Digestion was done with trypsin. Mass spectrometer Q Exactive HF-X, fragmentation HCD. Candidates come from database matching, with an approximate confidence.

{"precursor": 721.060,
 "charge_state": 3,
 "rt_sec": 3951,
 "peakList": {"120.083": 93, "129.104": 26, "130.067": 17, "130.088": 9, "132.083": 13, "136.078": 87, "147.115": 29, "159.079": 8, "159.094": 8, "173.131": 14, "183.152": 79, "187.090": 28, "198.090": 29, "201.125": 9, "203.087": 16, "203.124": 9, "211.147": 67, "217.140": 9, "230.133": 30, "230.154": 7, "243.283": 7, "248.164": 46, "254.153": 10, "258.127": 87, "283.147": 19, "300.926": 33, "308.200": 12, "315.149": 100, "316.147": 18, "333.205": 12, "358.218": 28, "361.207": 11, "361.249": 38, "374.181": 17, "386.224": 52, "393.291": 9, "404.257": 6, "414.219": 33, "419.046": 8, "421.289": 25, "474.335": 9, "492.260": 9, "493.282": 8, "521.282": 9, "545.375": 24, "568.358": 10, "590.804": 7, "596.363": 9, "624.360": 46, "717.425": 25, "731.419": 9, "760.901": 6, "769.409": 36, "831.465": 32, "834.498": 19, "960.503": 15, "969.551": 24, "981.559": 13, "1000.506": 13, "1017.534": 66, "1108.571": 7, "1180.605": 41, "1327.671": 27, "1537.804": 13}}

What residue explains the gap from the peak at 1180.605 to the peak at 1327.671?
The two peaks differ by 147.066; this matches phenylalanine (F), residue mass 147.068.

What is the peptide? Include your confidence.
AWGVPLPIFYGENGDAIITK, probability 0.99

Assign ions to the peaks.
imm(F): 120.083
y1-H2O: 129.104
y1-NH3: 130.088
imm(Y): 136.078
y1: 147.115
imm(W): 159.094
internal PL-CO: 183.152
internal PL: 211.147
a2: 230.133
y2-H2O: 230.154
y2: 248.164
internal GVP: 254.153
b2: 258.127
internal PLP: 308.200
b3: 315.149
internal PIF: 358.218
y3: 361.249
a4: 386.224
b4: 414.219
internal PLPI: 421.289
y4: 474.335
internal PIFY: 521.282
y5: 545.375
internal PLPIF: 568.358
y11^2: 590.804
a6: 596.363
b6: 624.360
y7: 717.425
internal PLPIFY: 731.419
y14-NH3^2: 760.901
y14^2: 769.409
y8: 831.465
b8: 834.498
y10-NH3: 1000.506
y10: 1017.534
y11: 1180.605
y12: 1327.671
y14: 1537.804

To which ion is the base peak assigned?
m/z 315.149 is b3: the first 3 residues (AWG), charge 1+.

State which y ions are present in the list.
y1, y2, y3, y4, y5, y7, y8, y10, y11, y12 and y14.

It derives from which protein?
Isoleucine--tRNA ligase (ileS, A0A1D2JR27, Brochothrix thermosphacta), residues 456 to 475.